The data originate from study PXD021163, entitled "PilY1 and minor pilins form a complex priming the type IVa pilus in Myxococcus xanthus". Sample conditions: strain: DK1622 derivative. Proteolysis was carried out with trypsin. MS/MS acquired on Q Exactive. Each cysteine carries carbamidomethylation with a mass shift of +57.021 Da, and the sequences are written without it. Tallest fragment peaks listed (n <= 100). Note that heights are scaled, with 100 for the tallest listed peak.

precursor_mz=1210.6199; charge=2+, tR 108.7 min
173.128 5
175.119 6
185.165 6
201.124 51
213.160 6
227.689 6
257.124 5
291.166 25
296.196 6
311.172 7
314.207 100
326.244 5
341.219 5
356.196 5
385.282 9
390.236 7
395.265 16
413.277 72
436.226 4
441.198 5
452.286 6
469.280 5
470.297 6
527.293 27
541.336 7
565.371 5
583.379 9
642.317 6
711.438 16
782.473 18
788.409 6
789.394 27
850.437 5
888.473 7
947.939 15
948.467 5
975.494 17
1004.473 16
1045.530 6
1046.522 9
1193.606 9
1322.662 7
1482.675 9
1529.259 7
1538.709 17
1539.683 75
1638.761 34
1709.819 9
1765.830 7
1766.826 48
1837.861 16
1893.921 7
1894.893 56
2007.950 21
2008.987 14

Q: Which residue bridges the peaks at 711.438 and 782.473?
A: The spacing comes out at 71.035. That corresponds to alanine (A), residue mass 71.037.

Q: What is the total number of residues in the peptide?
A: 24 residues in total.

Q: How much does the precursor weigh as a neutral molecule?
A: That works out to 2419.225 Da: (m/z − 1.00728) × 2.

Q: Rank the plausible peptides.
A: {"SIIVLGAGAVGCEFASVFN(deam)HVGSK": 0.99}

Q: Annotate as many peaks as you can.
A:
* 314.21 = b3
* 1539.68 = y14
* 413.28 = b4
* 1894.89 = y19
* 201.12 = b2
* 1766.83 = y17
* 1638.76 = y15
* 789.39 = y7
* 527.29 = y5
* 291.17 = y3
* 2007.95 = y20
* 782.47 = b9
* 975.49 = y9
* 1837.86 = y18
* 1004.47 = y20^2
* 711.44 = b8
* 395.27 = b4-H2O
* 947.94 = y19^2
* 1046.52 = y10
* 583.38 = b6
* 1193.61 = y11
* 1482.68 = y13
* 1709.82 = y16
* 385.28 = a4
* 888.47 = y8
* 390.24 = y4
* 1322.66 = y12
* 1893.92 = b19
* 213.16 = internal IV
* 642.32 = y6
* 296.20 = b3-H2O
* 185.17 = internal IV-CO
* 173.13 = a2
* 565.37 = b6-H2O
* 257.12 = internal GAGA
* 326.24 = internal IIV
* 341.22 = internal VLGA

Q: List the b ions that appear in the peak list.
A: b2, b3, b4, b6, b8, b9 and b19.

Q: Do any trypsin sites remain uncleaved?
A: Zero.

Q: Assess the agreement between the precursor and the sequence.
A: The calculated m/z is 1210.6176, so the error is +1.9 ppm.